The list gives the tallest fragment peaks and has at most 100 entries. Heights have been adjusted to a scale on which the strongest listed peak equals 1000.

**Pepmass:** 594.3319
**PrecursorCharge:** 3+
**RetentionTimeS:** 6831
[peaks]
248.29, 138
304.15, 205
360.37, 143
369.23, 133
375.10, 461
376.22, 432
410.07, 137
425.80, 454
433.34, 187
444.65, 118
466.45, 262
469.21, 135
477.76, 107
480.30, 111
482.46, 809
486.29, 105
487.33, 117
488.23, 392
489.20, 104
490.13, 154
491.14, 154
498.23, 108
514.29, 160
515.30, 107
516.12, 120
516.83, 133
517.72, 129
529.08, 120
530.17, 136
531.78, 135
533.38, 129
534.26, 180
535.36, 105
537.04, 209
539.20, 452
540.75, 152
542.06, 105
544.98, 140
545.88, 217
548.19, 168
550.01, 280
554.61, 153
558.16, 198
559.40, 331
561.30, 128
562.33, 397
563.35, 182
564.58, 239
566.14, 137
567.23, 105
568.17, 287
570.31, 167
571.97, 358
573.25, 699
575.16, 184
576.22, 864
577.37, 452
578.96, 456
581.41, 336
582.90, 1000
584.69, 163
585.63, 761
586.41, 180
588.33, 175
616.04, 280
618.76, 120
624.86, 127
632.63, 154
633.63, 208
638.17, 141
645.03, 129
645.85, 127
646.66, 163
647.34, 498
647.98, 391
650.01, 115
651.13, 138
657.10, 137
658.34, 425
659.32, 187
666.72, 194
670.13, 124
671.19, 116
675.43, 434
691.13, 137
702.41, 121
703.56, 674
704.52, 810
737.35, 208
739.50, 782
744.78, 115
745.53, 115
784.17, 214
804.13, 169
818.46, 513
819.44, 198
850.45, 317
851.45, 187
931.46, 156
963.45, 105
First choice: (+229.16)-SYSK(+42.01)LLC(+57.02)GLLAER, probability 0.99
PTMs: a TMT 6/10/11-plex tag on the N-terminus, acetylation on K4 and carbamidomethylation on C7
Elemental formula: C76[13C]4H134N19[15N]O23S
Matched intensity: 29%
Backbone bonds with an ion: 9 of 12
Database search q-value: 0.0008
Protein match: Macrophage migration inhibitory factor (MIF, P14174)
Residues: 75-87
Organism: Homo sapiens
Precursor neutral mass: 1779.974 Da
Order not shown by the fragments: S1-Y2, S3-K4, G8-L9
Interpreted peaks:
ion	m/z
y2	304.15
y3	375.10
b5++	425.80
y8++	466.45
b2	480.30
b6++	482.46
y4	488.23
y4 isotope	489.20
a3	539.20
b7++	562.33
b9++	647.34
y6	658.34
y6 isotope	659.32
b4	737.35
b11++	739.50
b12++	804.13
y7	818.46
y7 isotope	819.44
b5	850.45
b5 isotope	851.45
y8	931.46
b6	963.45

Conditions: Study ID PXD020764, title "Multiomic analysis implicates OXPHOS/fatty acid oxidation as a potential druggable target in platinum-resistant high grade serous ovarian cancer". organism=Homo sapiens. Cell lysates digested, acetyl-lysine peptides enriched with an antibody, TMT-10plex labelled with a pooled bridge channel, analysed by LC-MS/MS on an Orbitrap Fusion. Experimental condition: material: cells; health: high grade serous ovarian cancer; extract: acetyl-lysine peptide enrichment (acetylome); multiplexed conditions: cell line pairs (platinum-sensitive and resistant), carboplatin 8 h, 24 h or vehicle, plus bridge channel. Digestion of the proteins employed trypsin. Recorded with CID fragmentation (instrument: Orbitrap Fusion). Expect fragment mass errors of up to 0.5 m/z.